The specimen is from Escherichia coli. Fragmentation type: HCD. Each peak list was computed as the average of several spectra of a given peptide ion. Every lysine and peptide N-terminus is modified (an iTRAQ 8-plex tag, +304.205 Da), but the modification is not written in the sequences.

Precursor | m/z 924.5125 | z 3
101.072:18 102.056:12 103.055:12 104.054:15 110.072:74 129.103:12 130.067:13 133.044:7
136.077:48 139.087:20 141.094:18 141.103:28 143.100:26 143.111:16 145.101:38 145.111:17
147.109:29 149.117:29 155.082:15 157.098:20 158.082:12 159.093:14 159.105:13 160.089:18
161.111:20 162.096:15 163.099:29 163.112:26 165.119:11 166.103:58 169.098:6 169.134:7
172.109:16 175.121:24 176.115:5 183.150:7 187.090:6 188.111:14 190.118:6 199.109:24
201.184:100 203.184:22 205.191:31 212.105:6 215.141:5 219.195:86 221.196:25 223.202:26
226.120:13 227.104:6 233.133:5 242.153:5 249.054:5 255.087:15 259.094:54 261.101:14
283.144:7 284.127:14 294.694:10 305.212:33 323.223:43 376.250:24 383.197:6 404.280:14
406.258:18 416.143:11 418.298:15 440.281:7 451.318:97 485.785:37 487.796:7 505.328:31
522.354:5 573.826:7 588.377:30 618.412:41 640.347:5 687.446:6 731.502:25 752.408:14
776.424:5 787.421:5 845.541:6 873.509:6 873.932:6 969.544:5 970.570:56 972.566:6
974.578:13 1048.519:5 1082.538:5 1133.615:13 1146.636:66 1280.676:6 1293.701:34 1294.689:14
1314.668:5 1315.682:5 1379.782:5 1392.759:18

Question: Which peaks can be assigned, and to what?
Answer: 451.318 (y1) | 588.377 (y2) | 294.694 (y2^2+) | 687.446 (y3) | 873.509 (y5) | 970.570 (y6) | 485.785 (y6^2+) | 1133.615 (y7) | 1280.676 (y8) | 1379.782 (y9) | 406.258 (b1) | 505.328 (b2) | 618.412 (b3) | 731.502 (b4) | 845.541 (b5) | 974.578 (b6) | 1146.636 (b8) | 1293.701 (b9) | 1392.759 (b10) | 284.127 (PGE internal) | 383.197 (PGEV internal) | 416.143 (NEGD internal) | 440.281 (VILN internal) | 102.056 (E immonium) | 110.072 (H immonium) | 136.077 (Y immonium) | 305.212 (tag ion) | 1294.689 (b9 isotope)

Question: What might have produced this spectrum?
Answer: TVILNEGDFVVFYPGEVHK, very high

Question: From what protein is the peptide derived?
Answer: Toxin-antitoxin biofilm protein TabA (tabA, P0AF96), residues 111 to 129.

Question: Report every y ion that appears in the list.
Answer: y1, y2, y3, y5, y6, y7, y8 and y9.

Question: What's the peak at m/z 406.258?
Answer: Identity of m/z 406.258: b1 - the first residue (T), charge 1+.